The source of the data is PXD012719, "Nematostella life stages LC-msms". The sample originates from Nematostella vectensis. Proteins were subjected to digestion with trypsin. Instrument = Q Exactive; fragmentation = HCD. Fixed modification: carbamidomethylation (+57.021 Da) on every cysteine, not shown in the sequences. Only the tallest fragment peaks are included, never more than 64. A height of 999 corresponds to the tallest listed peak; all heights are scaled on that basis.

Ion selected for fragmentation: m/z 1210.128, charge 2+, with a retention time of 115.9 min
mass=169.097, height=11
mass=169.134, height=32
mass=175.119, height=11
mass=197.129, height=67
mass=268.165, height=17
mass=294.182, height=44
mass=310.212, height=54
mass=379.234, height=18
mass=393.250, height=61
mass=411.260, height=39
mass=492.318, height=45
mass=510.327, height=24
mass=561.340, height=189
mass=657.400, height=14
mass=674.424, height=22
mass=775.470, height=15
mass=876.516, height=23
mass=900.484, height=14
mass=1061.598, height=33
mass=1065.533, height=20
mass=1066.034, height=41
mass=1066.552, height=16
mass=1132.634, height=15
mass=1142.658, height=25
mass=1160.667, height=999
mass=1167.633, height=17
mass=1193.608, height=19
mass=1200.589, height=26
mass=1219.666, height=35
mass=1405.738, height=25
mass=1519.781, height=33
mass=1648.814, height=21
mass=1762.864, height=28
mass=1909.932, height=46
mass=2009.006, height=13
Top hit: PVITVFNENGESAGQTTLPAVFK
ID confidence: 0.99
Modified residues: none
Molecular formula: C109H171N27O35
Explained intensity: 45%
From protein: Large ribosomal subunit protein uL4 C-terminal domain-containing protein (NEMVEDRAFT_v1g237610, A7SZ61)
Position in protein: 5-27
Measured neutral mass: 2418.241 Da
Ion assignments: y2 (294.182); y3 (393.250); y5 (561.340); y6 (674.424); y7 (775.470); y8 (876.516); y10 (1061.598); y11 (1132.634); y12 (1219.666); y14 (1405.738); y15 (1519.781); y16 (1648.814); y17 (1762.864); y18 (1909.932); y19 (2009.006); b2 (197.129); b3 (310.212); b4 (411.260); b5 (510.327); b6 (657.400); b8 (900.484); b11 (1200.589); b5-H2O (492.318); a2 (169.134); internal-PA (169.097); internal-PAV (268.165)